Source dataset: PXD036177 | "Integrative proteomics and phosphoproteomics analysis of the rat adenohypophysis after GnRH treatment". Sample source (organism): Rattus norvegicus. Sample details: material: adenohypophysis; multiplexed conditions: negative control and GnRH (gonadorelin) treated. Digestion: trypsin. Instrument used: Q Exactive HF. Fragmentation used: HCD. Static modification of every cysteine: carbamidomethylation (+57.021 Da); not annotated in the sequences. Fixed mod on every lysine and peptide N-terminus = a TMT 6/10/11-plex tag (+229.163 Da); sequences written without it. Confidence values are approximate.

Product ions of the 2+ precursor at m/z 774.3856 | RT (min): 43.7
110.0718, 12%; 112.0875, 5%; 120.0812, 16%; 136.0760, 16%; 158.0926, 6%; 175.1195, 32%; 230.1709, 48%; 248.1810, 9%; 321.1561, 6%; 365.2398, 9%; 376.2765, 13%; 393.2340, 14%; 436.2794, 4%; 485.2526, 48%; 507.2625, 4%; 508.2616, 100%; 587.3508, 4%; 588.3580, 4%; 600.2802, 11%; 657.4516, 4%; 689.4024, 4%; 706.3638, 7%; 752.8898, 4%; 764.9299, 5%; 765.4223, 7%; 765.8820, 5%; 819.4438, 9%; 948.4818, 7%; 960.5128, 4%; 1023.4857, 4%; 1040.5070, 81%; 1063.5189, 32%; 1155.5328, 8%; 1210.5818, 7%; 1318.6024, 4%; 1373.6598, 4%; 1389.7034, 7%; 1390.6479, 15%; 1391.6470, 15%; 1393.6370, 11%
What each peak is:
m/z 112.09: immonium R-NH3
m/z 120.08: immonium F
m/z 136.08: immonium Y
m/z 158.09: y1-NH3
m/z 175.12: y1
m/z 230.17: intact tag
m/z 321.16: y2-NH3
m/z 365.24: a1
m/z 393.23: b1
m/z 485.25: y3
m/z 508.26: b2
m/z 600.28: y4
m/z 706.36: b4
m/z 819.44: b5
m/z 948.48: b6
m/z 1023.49: y8-NH3
m/z 1040.51: y8
m/z 1063.52: b7
m/z 1155.53: y9
m/z 1210.58: b8
m/z 1373.66: b9
Top hit: YDPTIEDFYR
Est. probability: 99%
Alternative assignments: nothing close
Modifications: only the fixed ones
Molecular formula: C69[13C]4H103N14[15N]O22
Calculated mass: 1546.7507 Da
Precursor mass error: +3.9 ppm
Intensity explained: 77%
Cleavages seen: 8 of 9
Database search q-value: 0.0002
Observed mass: 1546.757 Da
Residues the ladder does not order: P3-T4